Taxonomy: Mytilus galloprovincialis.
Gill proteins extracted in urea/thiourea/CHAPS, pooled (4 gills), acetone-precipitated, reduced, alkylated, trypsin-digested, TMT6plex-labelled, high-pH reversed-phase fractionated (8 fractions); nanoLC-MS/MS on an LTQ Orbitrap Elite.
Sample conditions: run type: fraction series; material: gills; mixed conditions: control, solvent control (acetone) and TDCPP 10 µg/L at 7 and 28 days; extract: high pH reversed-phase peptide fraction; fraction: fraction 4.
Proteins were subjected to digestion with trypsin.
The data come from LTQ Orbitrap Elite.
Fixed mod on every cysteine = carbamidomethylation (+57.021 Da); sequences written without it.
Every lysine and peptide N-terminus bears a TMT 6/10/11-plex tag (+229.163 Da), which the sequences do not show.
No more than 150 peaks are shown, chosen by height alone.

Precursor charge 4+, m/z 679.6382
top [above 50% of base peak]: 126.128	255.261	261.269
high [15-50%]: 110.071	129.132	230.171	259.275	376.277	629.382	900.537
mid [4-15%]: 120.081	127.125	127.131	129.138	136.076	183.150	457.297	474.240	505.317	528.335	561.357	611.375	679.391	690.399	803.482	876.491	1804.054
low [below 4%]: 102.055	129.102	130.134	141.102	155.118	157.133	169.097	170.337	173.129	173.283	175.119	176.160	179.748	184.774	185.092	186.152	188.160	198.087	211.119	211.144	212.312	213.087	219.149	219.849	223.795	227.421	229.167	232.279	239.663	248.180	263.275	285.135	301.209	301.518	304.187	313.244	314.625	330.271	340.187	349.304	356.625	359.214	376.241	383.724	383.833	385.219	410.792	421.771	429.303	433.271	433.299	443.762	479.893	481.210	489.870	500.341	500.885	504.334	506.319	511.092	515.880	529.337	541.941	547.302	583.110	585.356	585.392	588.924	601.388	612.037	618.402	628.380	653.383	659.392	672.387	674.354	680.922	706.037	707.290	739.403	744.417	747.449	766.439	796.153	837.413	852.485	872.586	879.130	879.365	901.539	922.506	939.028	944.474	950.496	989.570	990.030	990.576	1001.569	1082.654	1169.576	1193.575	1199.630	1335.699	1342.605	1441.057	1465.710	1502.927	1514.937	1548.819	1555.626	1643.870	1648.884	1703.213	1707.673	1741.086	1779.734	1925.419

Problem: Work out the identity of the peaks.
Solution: [(376.277, "y1 +K"), (505.317, "y2 +E"), (618.402, "y3 +L"), (747.449, "y4 +E"), (876.491, "y5 +E"), (989.570, "y6 +I"), (852.485, "y10(2+)"), (301.209, "b1 +A"), (457.297, "b3 +GV"), (528.335, "b4 +A"), (629.382, "b5 +T"), (766.439, "b6 +H"), (383.724, "b6(2+)"), (611.375, "b5-H2O"), (429.303, "a3"), (500.341, "a4"), (601.388, "a5"), (585.392, "internal NKI"), (102.055, "Imm-E"), (110.071, "Imm-H"), (120.081, "Imm-F"), (230.171, "whole tag"), (126.128, "reporter ion"), (127.125, "reporter ion"), (127.131, "reporter ion"), (129.132, "reporter ion"), (129.138, "reporter ion"), (130.134, "reporter ion"), (506.319, "y2 13C"), (529.337, "b4 13C"), (990.576, "y6 13C")]

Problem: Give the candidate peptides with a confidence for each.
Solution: AGVATHFVQDNKIEELEK (99%)

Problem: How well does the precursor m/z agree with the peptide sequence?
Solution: The m/z should be 679.6376 in theory, so the error is +0.9 ppm.

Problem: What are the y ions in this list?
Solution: y1, y2, y3, y4, y5, y6 and y10.

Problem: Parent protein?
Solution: 3-hydroxyisobutyryl-CoA hydrolase, mitochondrial (MGAL_10B003007, A0A8B6DLS0), residues 213 to 230.